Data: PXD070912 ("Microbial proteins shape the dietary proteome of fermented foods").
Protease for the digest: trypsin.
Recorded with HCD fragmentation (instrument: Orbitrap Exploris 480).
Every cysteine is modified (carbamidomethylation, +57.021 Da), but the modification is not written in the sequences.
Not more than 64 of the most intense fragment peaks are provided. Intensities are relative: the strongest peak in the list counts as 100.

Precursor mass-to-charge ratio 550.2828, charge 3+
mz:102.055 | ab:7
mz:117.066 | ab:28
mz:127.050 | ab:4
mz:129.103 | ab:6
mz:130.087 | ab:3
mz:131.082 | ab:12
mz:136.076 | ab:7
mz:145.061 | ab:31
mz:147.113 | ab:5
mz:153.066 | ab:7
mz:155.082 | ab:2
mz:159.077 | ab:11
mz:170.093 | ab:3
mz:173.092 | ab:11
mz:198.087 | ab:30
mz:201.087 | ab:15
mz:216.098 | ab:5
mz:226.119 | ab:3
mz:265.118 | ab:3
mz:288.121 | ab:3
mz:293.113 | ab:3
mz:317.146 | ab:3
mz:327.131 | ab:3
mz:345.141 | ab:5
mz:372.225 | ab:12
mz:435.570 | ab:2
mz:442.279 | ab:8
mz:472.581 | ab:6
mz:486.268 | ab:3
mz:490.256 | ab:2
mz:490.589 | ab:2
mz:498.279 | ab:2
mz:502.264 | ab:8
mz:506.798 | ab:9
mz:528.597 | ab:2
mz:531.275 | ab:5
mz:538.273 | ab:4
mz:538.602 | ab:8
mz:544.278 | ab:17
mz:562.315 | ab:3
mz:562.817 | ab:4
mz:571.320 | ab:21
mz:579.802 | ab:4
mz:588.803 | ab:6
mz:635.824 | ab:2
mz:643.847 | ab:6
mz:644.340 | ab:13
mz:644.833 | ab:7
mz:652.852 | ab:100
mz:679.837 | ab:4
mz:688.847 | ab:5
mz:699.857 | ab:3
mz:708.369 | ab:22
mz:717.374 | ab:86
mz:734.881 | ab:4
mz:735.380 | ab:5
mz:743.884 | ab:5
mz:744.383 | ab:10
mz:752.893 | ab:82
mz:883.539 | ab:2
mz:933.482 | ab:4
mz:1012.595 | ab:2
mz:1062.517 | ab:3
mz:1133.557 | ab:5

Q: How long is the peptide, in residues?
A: 14 amino acid residues.

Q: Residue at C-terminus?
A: Lysine, symbol K.

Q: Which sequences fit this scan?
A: GSAEYEELRKNPQK (99%)

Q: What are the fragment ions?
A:
147.113	y1
372.225	y3
486.268	y4
442.279	y7(2+)
1012.595	y8
506.798	y8(2+)
571.320	y9(2+)
652.852	y10(2+)
717.374	y11(2+)
752.893	y12(2+)
502.264	y12(3+)
531.275	y13(3+)
145.061	b2
216.098	b3
345.141	b4
129.103	y1-18
130.087	y1-17
562.315	y9-18(2+)
643.847	y10-18(2+)
644.340	y10-17(2+)
708.369	y11-18(2+)
743.884	y12-18(2+)
744.383	y12-17(2+)
127.050	b2-18
198.087	b3-18
327.131	b4-18
117.066	a2
317.146	a4
544.278	parent-18(3+)
131.082	int SA-28
159.077	int SA
173.092	int AE-28
201.087	int AE
226.119	int PQ
265.118	int EY-28
288.121	int SAE
293.113	int EY
102.055	immonium E
136.076	immonium Y
562.817	y9-18(2+) M+1